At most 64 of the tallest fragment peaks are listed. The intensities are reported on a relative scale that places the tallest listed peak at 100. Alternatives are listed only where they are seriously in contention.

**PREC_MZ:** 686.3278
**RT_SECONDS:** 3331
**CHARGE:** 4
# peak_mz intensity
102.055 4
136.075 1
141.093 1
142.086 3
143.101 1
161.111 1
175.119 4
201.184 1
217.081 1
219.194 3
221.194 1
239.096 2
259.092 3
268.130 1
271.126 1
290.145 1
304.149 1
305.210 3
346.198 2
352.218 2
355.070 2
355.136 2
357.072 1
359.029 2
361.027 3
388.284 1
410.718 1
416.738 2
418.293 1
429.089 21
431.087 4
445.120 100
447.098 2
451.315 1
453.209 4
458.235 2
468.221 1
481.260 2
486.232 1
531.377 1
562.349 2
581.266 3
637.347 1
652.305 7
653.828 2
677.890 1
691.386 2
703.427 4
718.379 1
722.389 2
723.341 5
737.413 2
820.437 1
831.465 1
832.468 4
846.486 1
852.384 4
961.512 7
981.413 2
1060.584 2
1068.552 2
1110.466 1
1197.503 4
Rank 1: [+42.0106]-VEK[+304.2054]EEVSGGGGGISEEEAAQYDR
Confidence: very high, 99%
Alternative assignments: none found
Precursor mass error: -4.1 ppm; Neutral mass: 2741.282 Da; Residues whose order the peaks leave open: S7-I13
Labelled peaks: immonium E (102.06); immonium Y (136.08); b1 (142.09); y1 (175.12); b2 (271.13); y2 (290.15); whole tag (305.21); b3²⁺ (352.22); b4²⁺ (416.74); y3 (453.21); b5²⁺ (481.26); y4 (581.27); y5 (652.31); EK[+304.2054]E internal (691.39); b3 (703.43); y6 (723.34); EK[+304.2054]EE internal (820.44); b4 (832.47); y7 (852.38); b5 (961.51); b6 (1060.58); y9 (1110.47); y10 (1197.50)

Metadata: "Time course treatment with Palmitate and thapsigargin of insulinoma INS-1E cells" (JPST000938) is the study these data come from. Organism: Rattus rattus. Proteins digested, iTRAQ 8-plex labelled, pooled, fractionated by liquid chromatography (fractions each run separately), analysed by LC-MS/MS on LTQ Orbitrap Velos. Recorded for this sample: material: INS-1E insulinoma cells; strain: INS-1E. Digestion was done with trypsin. How were the spectra acquired? On LTQ Orbitrap Velos, using HCD.